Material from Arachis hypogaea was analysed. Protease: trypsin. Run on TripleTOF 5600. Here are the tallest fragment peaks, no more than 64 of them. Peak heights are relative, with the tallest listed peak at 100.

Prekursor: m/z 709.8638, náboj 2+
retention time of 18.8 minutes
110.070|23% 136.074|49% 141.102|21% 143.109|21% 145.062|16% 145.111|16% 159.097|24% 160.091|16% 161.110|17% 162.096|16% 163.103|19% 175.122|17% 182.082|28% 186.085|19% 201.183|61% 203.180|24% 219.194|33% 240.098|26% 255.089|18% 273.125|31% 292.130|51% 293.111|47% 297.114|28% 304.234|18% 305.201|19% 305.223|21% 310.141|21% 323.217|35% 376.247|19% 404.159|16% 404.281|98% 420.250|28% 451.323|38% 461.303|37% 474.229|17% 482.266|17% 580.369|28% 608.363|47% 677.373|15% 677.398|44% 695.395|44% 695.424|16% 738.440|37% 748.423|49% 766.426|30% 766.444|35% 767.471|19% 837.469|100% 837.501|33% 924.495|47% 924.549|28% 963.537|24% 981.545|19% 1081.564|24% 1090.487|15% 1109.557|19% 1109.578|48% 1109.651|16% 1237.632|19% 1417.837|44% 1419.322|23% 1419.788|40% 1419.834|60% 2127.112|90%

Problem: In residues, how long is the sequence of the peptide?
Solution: It contains 11 residues.

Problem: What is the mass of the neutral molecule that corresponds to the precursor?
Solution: The expression (m/z − 1.00728) × 2 evaluates to 1417.713 Da.

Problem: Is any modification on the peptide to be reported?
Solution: Yes, record an iTRAQ 8-plex tag on the N-terminus.

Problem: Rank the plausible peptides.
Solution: (itraq8)-VGFSAASGQQY (very high)

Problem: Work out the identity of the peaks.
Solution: 136.074 -> Y immonium, 182.082 -> y1, 292.130 -> y2-H2O, 293.111 -> y2-NH3, 310.141 -> y2, 404.281 -> b1, 461.303 -> b2, 580.369 -> a3, 608.363 -> b3, 677.398 -> b4-H2O, 695.395 -> b4, 738.440 -> a5, 748.423 -> b5-H2O, 766.444 -> b5, 837.469 -> b6, 924.495 -> b7, 963.537 -> b8-H2O, 981.545 -> b8, 1109.578 -> b9, 1237.632 -> b10